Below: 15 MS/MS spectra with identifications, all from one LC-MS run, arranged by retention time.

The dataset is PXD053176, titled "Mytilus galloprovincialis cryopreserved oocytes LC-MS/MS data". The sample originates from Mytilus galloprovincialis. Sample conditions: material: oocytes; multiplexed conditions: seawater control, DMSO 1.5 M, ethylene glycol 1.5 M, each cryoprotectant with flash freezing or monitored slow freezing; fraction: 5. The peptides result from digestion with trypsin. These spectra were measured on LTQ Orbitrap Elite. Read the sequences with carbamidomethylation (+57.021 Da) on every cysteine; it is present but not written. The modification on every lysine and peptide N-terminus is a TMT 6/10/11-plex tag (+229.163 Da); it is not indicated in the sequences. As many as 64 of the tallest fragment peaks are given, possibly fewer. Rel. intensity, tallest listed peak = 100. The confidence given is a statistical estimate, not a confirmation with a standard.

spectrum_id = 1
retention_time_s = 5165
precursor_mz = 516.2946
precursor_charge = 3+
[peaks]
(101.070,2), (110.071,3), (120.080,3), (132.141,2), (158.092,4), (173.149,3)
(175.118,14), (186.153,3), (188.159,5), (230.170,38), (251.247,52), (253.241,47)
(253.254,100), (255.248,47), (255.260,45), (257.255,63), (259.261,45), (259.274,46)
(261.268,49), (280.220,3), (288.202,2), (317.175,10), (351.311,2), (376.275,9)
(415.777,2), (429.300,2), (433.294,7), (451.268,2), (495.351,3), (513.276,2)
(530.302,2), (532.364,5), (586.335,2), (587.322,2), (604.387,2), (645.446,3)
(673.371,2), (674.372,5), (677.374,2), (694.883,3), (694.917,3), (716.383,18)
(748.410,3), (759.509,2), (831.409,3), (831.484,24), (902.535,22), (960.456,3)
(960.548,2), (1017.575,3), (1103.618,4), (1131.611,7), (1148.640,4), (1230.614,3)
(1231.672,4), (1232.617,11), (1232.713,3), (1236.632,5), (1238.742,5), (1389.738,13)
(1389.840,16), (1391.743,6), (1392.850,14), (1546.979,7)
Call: KEDWNQLR
Chance of being right: 90%
Other contenders: -
PTMs: only the fixed ones
Organism: Mytilus galloprovincialis
Interpreted peaks:
| m/z | ion |
|---|---|
| 101.070 | imm. Q |
| 158.092 | y1-NH3 |
| 175.118 | y1 |
| 230.170 | tag ion |
| 288.202 | y2 |
| 513.276 | y4-NH3 |
| 530.302 | y4 |
| 716.383 | y5 |
| 831.409 | y6 |
| 960.456 | y7 |
| 1017.575 | b4 |
| 1103.618 | a5 |
| 1131.611 | b5 |

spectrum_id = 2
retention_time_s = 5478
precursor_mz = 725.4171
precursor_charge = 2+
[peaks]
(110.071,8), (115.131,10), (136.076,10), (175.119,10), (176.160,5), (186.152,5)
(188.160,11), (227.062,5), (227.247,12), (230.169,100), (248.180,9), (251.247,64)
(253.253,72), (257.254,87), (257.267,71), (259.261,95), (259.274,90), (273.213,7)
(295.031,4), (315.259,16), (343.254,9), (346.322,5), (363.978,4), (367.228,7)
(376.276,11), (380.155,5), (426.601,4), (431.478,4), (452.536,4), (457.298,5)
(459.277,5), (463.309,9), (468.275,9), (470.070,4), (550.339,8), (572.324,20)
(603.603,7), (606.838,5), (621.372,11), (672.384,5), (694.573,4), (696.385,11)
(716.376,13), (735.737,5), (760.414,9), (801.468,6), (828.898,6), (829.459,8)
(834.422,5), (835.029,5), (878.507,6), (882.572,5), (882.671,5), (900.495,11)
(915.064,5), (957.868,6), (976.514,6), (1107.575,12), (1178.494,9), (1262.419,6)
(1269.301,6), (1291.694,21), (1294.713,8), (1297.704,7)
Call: IGGDSGLASSK
Chance of being right: 90%
Other contenders: -
PTMs: only the fixed ones
Organism: Mytilus galloprovincialis
Interpreted peaks:
| m/z | ion |
|---|---|
| 230.169 | tag ion |
| 315.259 | a1 |
| 343.254 | b1 |
| 376.276 | y1 |
| 457.298 | b3 |
| 463.309 | y2 |
| 550.339 | y3 |
| 572.324 | b4 |
| 621.372 | y4 |
| 716.376 | b6 |
| 801.468 | a7 |
| 829.459 | b7 |
| 878.507 | y7 |
| 900.495 | b8 |
| 976.514 | y8-NH3 |
| 1107.575 | y10 |

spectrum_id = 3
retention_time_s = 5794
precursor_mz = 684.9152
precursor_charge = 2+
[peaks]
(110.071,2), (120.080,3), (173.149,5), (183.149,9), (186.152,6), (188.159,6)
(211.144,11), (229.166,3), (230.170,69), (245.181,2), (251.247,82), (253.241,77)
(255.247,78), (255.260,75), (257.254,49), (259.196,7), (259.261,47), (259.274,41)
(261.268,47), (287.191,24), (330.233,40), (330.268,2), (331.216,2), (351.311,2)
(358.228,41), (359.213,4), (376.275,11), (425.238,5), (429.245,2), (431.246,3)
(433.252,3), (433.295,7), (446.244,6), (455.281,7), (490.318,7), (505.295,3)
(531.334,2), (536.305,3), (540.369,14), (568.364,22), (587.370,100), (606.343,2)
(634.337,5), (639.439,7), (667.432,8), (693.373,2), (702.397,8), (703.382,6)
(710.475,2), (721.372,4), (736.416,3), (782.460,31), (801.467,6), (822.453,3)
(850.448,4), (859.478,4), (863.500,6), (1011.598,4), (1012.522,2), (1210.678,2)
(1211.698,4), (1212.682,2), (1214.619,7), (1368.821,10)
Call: GAPLVDPGGK
Chance of being right: 99%
Other contenders: -
PTMs: only the fixed ones
Organism: Mytilus galloprovincialis
Interpreted peaks:
| m/z | ion |
|---|---|
| 230.170 | tag ion |
| 259.196 | a1 |
| 287.191 | b1 |
| 330.233 | a2 |
| 358.228 | b2 |
| 376.275 | y1 |
| 425.238 | int PLVD |
| 433.295 | y2 |
| 455.281 | b3 |
| 490.318 | y3 |
| 540.369 | a4 |
| 568.364 | b4 |
| 587.370 | y4 |
| 639.439 | a5 |
| 667.432 | b5 |
| 702.397 | y5 |
| 782.460 | b6 |
| 801.467 | y6 |
| 1011.598 | y8 |
| 1368.821 | precursor |

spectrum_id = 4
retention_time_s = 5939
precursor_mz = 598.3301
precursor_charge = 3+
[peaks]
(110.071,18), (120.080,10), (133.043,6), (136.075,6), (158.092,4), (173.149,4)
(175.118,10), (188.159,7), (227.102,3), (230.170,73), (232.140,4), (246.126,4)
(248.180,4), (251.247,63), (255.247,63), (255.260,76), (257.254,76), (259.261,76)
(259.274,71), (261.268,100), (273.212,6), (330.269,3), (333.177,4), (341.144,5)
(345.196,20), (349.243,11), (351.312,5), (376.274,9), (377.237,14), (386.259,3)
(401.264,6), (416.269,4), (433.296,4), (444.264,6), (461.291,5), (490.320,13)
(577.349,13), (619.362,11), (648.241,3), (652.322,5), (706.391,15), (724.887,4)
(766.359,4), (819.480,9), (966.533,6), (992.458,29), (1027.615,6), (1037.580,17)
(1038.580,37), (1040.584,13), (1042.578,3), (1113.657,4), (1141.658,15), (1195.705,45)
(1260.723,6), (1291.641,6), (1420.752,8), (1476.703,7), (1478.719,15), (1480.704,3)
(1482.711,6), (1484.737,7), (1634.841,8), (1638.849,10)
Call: DVKPENFCIGR
Chance of being right: 90%
Other contenders: -
PTMs: only the fixed ones
Organism: Mytilus galloprovincialis
Interpreted peaks:
| m/z | ion |
|---|---|
| 120.080 | imm. F |
| 133.043 | imm. C(cam) |
| 158.092 | y1-NH3 |
| 175.118 | y1 |
| 230.170 | tag ion |
| 232.140 | y2 |
| 345.196 | b1 |
| 401.264 | b3^2+ |
| 416.269 | a2 |
| 444.264 | b2 |
| 652.322 | y5 |
| 724.887 | b8^2+ |
| 766.359 | y6 |
| 992.458 | y8 |
| 1027.615 | b5 |
| 1113.657 | a6 |
| 1141.658 | b6 |

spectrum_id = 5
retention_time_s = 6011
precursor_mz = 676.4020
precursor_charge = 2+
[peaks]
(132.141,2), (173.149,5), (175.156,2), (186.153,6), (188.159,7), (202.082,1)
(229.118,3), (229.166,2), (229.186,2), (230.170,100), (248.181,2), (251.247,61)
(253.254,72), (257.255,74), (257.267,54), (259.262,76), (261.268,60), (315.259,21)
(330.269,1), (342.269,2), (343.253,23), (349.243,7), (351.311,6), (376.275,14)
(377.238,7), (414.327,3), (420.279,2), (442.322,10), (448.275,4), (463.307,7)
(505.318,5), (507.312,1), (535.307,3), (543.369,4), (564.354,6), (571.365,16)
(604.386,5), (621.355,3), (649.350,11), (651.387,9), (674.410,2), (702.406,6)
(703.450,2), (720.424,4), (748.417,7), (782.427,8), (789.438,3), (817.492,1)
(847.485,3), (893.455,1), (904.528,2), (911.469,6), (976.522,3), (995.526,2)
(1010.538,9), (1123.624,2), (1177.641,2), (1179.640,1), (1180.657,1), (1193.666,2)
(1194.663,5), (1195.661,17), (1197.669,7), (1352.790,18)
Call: FASNVVEK
Chance of being right: 90%
Other contenders: -
PTMs: only the fixed ones
Organism: Mytilus galloprovincialis
Interpreted peaks:
| m/z | ion |
|---|---|
| 230.170 | tag ion |
| 349.243 | a1 |
| 376.275 | y1 |
| 377.238 | b1 |
| 420.279 | a2 |
| 448.275 | b2 |
| 505.318 | y2 |
| 507.312 | a3 |
| 535.307 | b3 |
| 604.386 | y3 |
| 621.355 | a4 |
| 649.350 | b4 |
| 703.450 | y4 |
| 720.424 | a5 |
| 748.417 | b5 |
| 817.492 | y5 |
| 847.485 | b6 |
| 904.528 | y6 |
| 976.522 | b7 |
Likely also present: IVEMSTSK (2+), giving b2 442.322, y2 463.307, y3 564.354, b3 571.365, y4 651.387, b4 702.406, y5 782.427, b5 789.438, y6 911.469, y7 1010.538

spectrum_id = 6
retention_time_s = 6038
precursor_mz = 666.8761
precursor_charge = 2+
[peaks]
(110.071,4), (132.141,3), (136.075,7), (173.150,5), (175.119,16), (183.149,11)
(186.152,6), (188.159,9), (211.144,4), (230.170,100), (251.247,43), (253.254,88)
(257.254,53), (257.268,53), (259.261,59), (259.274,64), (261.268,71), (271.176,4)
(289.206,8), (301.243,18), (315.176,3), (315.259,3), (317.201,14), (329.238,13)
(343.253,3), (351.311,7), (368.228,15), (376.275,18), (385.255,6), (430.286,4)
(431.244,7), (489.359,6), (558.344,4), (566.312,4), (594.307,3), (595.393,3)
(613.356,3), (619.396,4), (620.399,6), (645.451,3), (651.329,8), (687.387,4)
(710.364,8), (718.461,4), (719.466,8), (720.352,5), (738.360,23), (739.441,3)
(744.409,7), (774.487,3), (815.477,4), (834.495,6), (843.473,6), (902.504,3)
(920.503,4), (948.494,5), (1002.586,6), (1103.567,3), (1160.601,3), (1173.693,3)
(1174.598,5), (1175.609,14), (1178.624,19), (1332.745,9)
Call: SNYGSPIPLR
Chance of being right: 90%
Other contenders: -
PTMs: only the fixed ones
Organism: Mytilus galloprovincialis
Interpreted peaks:
| m/z | ion |
|---|---|
| 136.075 | imm. Y |
| 175.119 | y1 |
| 230.170 | tag ion |
| 271.176 | y2-NH3 |
| 289.206 | a1 |
| 317.201 | b1 |
| 368.228 | y3-NH3 |
| 385.255 | y3 |
| 431.244 | b2 |
| 566.312 | a3 |
| 594.307 | b3 |
| 595.393 | y5 |
| 651.329 | b4 |
| 710.364 | a5 |
| 720.352 | b5-H2O |
| 738.360 | b5 |
| 739.441 | y7 |
| 902.504 | y8 |
| 920.503 | a7 |
| 948.494 | b7 |
| 1332.745 | precursor |

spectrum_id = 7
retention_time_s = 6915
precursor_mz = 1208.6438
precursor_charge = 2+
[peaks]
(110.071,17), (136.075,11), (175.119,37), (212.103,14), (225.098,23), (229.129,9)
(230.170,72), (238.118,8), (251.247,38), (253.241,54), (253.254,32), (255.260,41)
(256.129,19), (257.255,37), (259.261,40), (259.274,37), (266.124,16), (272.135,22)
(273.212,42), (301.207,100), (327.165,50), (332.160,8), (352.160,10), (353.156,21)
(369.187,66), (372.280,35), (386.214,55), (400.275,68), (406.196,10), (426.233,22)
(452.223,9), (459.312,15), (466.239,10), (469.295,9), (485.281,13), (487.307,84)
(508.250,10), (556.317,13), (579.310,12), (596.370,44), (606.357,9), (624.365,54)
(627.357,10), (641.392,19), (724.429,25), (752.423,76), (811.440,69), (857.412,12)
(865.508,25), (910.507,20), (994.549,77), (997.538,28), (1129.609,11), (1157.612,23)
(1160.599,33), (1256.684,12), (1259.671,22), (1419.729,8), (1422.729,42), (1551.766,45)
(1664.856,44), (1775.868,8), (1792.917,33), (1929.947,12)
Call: AVSHQLEYVYSVPSAAVPNR
Chance of being right: 99%
Other contenders: -
PTMs: only the fixed ones
Organism: Mytilus galloprovincialis
Interpreted peaks:
| m/z | ion |
|---|---|
| 110.071 | imm. H |
| 136.075 | imm. Y |
| 175.119 | y1 |
| 212.103 | int PN |
| 225.098 | int SH |
| 230.170 | tag ion |
| 238.118 | int PSA-H2O |
| 256.129 | int PSA |
| 266.124 | int HQ |
| 272.135 | y2-NH3 |
| 273.212 | a1 |
| 301.207 | b1 |
| 327.165 | int PSAA |
| 353.156 | int SHQ |
| 369.187 | y3-NH3 |
| 372.280 | a2 |
| 386.214 | y3 |
| 400.275 | b2 |
| 406.196 | int LEY |
| 426.233 | int PSAAV |
| 452.223 | int VSHQ |
| 459.312 | a3 |
| 466.239 | int SHQL |
| 469.295 | b3-H2O |
| 485.281 | y4 |
| 487.307 | b3 |
| 508.250 | int HQLE |
| 556.317 | y5 |
| 596.370 | a4 |
| 606.357 | b4-H2O |
| 624.365 | b4 |
| 627.357 | y6 |
| 724.429 | a5 |
| 752.423 | b5 |
| 811.440 | y8 |
| 865.508 | b6 |
| 910.507 | y9 |
| 994.549 | b7 |
| 997.538 | y10 |
| 1157.612 | b8 |
| 1160.599 | y11 |
| 1256.684 | b9 |
| 1259.671 | y12 |
| 1422.729 | y13 |
| 1551.766 | y14 |
| 1664.856 | y15 |
| 1792.917 | y16 |

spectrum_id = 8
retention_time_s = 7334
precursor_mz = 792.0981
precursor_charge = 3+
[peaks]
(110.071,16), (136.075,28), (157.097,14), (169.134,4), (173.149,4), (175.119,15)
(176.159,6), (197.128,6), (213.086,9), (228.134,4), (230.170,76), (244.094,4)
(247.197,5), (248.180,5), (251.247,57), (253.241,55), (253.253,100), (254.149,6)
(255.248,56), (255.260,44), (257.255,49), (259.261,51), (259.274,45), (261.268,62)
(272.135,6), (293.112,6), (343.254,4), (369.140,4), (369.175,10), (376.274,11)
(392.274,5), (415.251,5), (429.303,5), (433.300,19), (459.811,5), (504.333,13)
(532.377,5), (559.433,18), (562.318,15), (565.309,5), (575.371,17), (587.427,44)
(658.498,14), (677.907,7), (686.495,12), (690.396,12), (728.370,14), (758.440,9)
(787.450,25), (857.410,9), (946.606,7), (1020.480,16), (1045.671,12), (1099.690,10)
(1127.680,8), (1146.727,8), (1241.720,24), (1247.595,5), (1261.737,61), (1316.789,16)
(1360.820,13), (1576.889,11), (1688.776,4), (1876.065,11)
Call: KVPTNENLYEYYLNR
Chance of being right: 99%
Other contenders: -
PTMs: only the fixed ones
Organism: Mytilus galloprovincialis
Interpreted peaks:
| m/z | ion |
|---|---|
| 136.075 | imm. Y |
| 175.119 | y1 |
| 230.170 | tag ion |
| 272.135 | y2-NH3 |
| 392.274 | b3^2+ |
| 559.433 | a1 |
| 565.309 | y4 |
| 587.427 | b1 |
| 658.498 | a2 |
| 677.907 | b8^2+ |
| 686.495 | b2 |
| 728.370 | y5 |
| 857.410 | y6 |
| 1020.480 | y7 |
| 1099.690 | a6 |
| 1127.680 | b6 |
| 1241.720 | b7 |
| 1247.595 | y9 |
| 1688.776 | y13 |

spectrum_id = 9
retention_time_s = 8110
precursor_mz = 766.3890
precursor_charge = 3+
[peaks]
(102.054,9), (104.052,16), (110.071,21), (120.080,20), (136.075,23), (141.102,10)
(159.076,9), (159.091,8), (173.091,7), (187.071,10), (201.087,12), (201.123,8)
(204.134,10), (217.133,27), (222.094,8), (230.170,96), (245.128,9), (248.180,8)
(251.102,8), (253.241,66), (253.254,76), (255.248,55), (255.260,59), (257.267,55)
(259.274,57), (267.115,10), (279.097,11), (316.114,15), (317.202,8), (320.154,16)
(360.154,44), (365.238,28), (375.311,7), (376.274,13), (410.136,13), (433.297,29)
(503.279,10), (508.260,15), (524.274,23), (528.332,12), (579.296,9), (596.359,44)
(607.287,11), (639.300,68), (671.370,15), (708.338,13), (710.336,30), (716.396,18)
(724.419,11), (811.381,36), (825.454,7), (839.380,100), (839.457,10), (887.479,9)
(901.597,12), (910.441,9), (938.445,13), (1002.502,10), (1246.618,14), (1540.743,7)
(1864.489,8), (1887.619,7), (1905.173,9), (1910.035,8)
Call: MYDAEVIPFDYQYGK
Chance of being right: 99%
Other contenders: -
PTMs: only the fixed ones
Organism: Mytilus galloprovincialis
Interpreted peaks:
| m/z | ion |
|---|---|
| 102.054 | imm. E |
| 104.052 | imm. M |
| 120.080 | imm. F |
| 136.075 | imm. Y |
| 230.170 | tag ion |
| 316.114 | int DAE |
| 360.154 | int PFD |
| 376.274 | y1 |
| 433.297 | y2 |
| 524.274 | b2 |
| 596.359 | y3 |
| 639.300 | b3 |
| 710.336 | b4 |
| 724.419 | y4 |
| 811.381 | a5 |
| 839.380 | b5 |
| 887.479 | y5 |
| 938.445 | b6 |
| 1002.502 | y6 |
| 1246.618 | y8 |

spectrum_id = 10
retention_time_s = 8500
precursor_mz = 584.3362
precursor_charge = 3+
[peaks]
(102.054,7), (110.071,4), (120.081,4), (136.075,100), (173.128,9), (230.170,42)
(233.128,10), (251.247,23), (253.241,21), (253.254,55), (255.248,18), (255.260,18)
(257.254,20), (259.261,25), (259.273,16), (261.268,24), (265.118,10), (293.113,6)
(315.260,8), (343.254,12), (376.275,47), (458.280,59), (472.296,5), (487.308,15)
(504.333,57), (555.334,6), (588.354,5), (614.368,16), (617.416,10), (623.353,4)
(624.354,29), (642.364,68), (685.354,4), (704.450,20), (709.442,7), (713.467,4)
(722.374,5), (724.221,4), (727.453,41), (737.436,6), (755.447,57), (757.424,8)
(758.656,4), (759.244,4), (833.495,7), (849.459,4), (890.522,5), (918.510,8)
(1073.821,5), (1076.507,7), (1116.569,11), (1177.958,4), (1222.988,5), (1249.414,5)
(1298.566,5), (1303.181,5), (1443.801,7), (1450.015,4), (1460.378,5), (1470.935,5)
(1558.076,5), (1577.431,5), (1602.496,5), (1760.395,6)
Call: LDPSIYESLQK
Chance of being right: 99%
Other contenders: -
PTMs: only the fixed ones
Organism: Mytilus galloprovincialis
Interpreted peaks:
| m/z | ion |
|---|---|
| 102.054 | imm. E |
| 136.075 | imm. Y |
| 230.170 | tag ion |
| 265.118 | int YE-CO |
| 293.113 | int YE |
| 315.260 | a1 |
| 343.254 | b1 |
| 376.275 | y1 |
| 458.280 | b2 |
| 487.308 | y2-NH3 |
| 504.333 | y2 |
| 555.334 | b3 |
| 614.368 | a4 |
| 617.416 | y3 |
| 624.354 | b4-H2O |
| 642.364 | b4 |
| 704.450 | y4 |
| 727.453 | a5 |
| 737.436 | b5-H2O |
| 755.447 | b5 |
| 833.495 | y5 |
| 890.522 | a6 |
| 918.510 | b6 |
| 1116.569 | b8-H2O |

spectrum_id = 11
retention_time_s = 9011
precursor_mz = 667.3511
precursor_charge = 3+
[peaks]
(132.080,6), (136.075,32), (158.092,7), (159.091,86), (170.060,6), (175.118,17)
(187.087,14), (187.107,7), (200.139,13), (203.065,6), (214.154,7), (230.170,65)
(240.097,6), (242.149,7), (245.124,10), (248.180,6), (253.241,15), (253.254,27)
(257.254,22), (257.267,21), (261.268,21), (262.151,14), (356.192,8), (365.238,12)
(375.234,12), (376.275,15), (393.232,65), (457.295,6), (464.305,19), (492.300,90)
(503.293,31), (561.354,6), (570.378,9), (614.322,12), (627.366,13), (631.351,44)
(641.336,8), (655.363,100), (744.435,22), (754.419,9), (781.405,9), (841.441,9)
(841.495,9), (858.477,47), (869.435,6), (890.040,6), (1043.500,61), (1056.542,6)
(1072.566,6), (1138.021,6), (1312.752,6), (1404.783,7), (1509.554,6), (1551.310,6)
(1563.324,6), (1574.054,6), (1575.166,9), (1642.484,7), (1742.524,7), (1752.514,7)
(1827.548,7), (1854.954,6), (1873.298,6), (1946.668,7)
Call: YVYWSDVNLQQISR
Chance of being right: 99%
Other contenders: -
PTMs: only the fixed ones
Interpreted peaks:
| m/z | ion |
|---|---|
| 136.075 | imm. Y |
| 158.092 | y1-NH3 |
| 159.091 | imm. W |
| 175.118 | y1 |
| 203.065 | int SD |
| 214.154 | int LQ-CO |
| 230.170 | tag ion |
| 242.149 | int LQ |
| 245.124 | y2-NH3 |
| 262.151 | y2 |
| 356.192 | int NLQ |
| 365.238 | a1 |
| 375.234 | y3 |
| 393.232 | b1 |
| 464.305 | a2 |
| 492.300 | b2 |
| 503.293 | y4 |
| 614.322 | y5-NH3 |
| 627.366 | a3 |
| 631.351 | y5 |
| 655.363 | b3 |
| 744.435 | y6 |
| 841.441 | b4 |
| 858.477 | y7 |
| 1043.500 | b6 |
| 1072.566 | y9 |

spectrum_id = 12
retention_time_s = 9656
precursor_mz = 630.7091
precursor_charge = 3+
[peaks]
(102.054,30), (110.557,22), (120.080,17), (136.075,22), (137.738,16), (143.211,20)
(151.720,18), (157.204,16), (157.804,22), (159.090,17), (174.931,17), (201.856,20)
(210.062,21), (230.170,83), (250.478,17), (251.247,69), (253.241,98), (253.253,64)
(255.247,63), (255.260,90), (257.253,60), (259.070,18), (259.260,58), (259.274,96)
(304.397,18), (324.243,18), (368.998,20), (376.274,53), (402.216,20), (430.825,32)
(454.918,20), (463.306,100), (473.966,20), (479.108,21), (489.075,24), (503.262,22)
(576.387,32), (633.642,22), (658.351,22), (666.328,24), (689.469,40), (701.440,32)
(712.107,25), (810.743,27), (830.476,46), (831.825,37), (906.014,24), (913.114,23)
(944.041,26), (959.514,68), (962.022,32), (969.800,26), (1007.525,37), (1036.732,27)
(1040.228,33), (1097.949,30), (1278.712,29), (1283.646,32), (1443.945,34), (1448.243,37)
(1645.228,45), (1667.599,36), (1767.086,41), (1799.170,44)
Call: VGLTTEELELLSK
Chance of being right: 99%
Other contenders: -
PTMs: only the fixed ones
Organism: Mytilus galloprovincialis
Interpreted peaks:
| m/z | ion |
|---|---|
| 102.054 | imm. E |
| 230.170 | tag ion |
| 376.274 | y1 |
| 463.306 | y2 |
| 576.387 | y3 |
| 689.469 | y4 |
| 701.440 | b5 |
| 830.476 | b6 |
| 959.514 | b7 |

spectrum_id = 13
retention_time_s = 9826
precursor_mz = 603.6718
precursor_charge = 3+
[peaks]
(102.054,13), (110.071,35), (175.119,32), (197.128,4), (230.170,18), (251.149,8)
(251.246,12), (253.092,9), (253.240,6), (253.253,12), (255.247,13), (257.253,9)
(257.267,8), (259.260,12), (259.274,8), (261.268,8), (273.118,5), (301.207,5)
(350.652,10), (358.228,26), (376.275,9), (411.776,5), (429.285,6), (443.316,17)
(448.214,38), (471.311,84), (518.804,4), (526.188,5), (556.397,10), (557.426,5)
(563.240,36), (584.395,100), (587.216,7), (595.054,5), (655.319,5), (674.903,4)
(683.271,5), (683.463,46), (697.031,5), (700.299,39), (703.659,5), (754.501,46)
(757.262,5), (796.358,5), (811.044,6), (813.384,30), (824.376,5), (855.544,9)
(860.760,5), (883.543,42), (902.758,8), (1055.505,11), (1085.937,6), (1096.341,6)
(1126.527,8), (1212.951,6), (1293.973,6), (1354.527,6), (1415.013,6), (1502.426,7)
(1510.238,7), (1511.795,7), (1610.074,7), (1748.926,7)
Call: AGILVAEILHDASDR
Chance of being right: 99%
Other contenders: -
PTMs: only the fixed ones
Interpreted peaks:
| m/z | ion |
|---|---|
| 102.054 | imm. E |
| 110.071 | imm. H |
| 175.119 | y1 |
| 230.170 | tag ion |
| 251.149 | int LH |
| 253.092 | int HD |
| 273.118 | y2-NH3 |
| 301.207 | b1 |
| 350.652 | y6^2+ |
| 358.228 | b2 |
| 443.316 | a3 |
| 448.214 | y4 |
| 471.311 | b3 |
| 556.397 | a4 |
| 563.240 | y5 |
| 584.395 | b4 |
| 683.271 | y6-NH3 |
| 683.463 | b5 |
| 700.299 | y6 |
| 754.501 | b6 |
| 796.358 | y7-NH3 |
| 813.384 | y7 |
| 855.544 | a7 |
| 883.543 | b7 |
| 1055.505 | y9 |

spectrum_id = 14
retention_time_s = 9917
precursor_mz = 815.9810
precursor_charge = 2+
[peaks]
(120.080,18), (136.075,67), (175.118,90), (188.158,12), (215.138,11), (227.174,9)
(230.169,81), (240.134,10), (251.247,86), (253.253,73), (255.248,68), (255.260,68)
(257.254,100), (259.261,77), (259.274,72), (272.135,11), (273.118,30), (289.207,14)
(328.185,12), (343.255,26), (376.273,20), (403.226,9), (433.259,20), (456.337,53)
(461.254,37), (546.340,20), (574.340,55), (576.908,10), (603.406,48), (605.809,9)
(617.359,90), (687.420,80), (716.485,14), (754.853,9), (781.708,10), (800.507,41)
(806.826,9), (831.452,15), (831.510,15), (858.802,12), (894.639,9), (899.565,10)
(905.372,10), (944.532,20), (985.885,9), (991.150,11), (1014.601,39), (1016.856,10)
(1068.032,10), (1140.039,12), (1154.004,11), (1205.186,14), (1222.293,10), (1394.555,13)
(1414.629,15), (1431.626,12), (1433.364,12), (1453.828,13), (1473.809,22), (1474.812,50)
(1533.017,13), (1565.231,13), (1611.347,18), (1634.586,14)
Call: SGSLILVDITLDR
Chance of being right: 99%
Other contenders: -
PTMs: only the fixed ones
Organism: Mytilus galloprovincialis
Interpreted peaks:
| m/z | ion |
|---|---|
| 175.118 | y1 |
| 230.169 | tag ion |
| 272.135 | y2-H2O |
| 273.118 | y2-NH3 |
| 289.207 | a1 |
| 328.185 | int LVD |
| 403.226 | y3 |
| 433.259 | a3 |
| 461.254 | b3 |
| 546.340 | a4 |
| 574.340 | b4 |
| 617.359 | y5 |
| 687.420 | b5 |
| 800.507 | b6 |
| 831.452 | y7 |
| 899.565 | b7 |
| 944.532 | y8 |
| 1014.601 | b8 |

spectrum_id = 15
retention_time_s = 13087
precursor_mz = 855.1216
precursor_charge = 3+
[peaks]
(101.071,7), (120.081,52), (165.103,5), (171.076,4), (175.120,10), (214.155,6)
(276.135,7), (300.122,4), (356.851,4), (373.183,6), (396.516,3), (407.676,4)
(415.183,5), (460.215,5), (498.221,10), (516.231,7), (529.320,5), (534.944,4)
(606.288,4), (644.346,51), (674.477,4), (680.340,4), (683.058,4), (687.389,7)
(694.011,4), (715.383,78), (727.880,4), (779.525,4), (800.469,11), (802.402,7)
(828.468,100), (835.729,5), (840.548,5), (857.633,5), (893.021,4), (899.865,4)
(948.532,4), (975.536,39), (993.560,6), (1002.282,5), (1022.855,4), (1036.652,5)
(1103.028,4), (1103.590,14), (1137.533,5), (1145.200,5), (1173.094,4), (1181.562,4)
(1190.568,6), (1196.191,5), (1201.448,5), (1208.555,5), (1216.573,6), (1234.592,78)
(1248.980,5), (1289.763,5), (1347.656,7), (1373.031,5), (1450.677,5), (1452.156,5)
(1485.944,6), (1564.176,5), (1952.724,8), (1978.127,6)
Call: DALDALFQLIPTSETIQSTDR
Chance of being right: 99%
Other contenders: -
PTMs: only the fixed ones
Organism: Mytilus galloprovincialis
Interpreted peaks:
| m/z | ion |
|---|---|
| 101.071 | imm. Q |
| 120.081 | imm. F |
| 175.120 | y1 |
| 276.135 | int FQ |
| 373.183 | y3-H2O |
| 415.183 | int PTSE |
| 460.215 | y4-H2O |
| 516.231 | int PTSET |
| 529.320 | b3 |
| 606.288 | y5 |
| 644.346 | b4 |
| 687.389 | a5 |
| 715.383 | b5 |
| 800.469 | a6 |
| 802.402 | y7-H2O |
| 828.468 | b6 |
| 975.536 | b7 |
| 1103.590 | b8 |
| 1137.533 | y10 |
| 1216.573 | y11-H2O |
| 1234.592 | y11 |